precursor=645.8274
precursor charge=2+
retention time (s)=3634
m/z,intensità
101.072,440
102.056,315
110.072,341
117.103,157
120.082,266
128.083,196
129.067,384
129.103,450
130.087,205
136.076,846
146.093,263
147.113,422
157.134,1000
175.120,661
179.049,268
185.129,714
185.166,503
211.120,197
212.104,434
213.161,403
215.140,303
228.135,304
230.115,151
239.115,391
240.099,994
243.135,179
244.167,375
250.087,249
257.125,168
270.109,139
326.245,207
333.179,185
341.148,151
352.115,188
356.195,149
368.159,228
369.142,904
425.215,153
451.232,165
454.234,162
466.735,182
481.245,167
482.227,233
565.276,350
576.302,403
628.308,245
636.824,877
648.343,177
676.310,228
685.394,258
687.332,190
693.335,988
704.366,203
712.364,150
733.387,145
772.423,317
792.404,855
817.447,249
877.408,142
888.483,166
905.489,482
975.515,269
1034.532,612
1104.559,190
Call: QQELVQNFER
ID confidence: 0.99
Competing matches: none
PTMs: none
Molecular formula: C55H87N17O19
Calculated monoisotopic mass: 1289.6364 Da
Precursor error: +3.0 ppm
Bond coverage: 7 of 9
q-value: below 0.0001
Taxon: Candida albicans
Order not shown by the fragments: F8-E9
Explained peaks: 101.07 = a1; 102.06 = imm(E); 120.08 = imm(F); 175.12 = y1; 185.17 = int LV-28; 213.16 = int LV; 215.14 = int EL-28; 228.14 = int VQ; 239.12 = b2-18; 240.10 = b2-17; 243.14 = int EL; 257.13 = b2; 368.16 = b3-18; 369.14 = b3-17; 451.23 = y3; 481.25 = b4-18; 482.23 = b4-17; 565.28 = y4; 636.82 = parent-18^2+; 676.31 = y5-17; 693.34 = y5; 792.40 = y6; 905.49 = y7; 1034.53 = y8
Further peaks fit a co-eluting peptide: ALESALQGSVGEK, charge 2, m/z 644.84; its peaks: 147.11 = y1; 185.13 = b2; 333.18 = y3; 576.30 = y6; 817.45 = y8; 888.48 = y9; 975.52 = y10; 1104.56 = y11

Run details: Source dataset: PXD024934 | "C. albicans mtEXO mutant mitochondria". The sample comes from Candida albicans. Recorded for this sample: material: isolated mitochondria; extract: FASP trypsin digest. Enzyme used for proteolysis: trypsin. Instrument = LTQ Orbitrap Elite; fragmentation = HCD.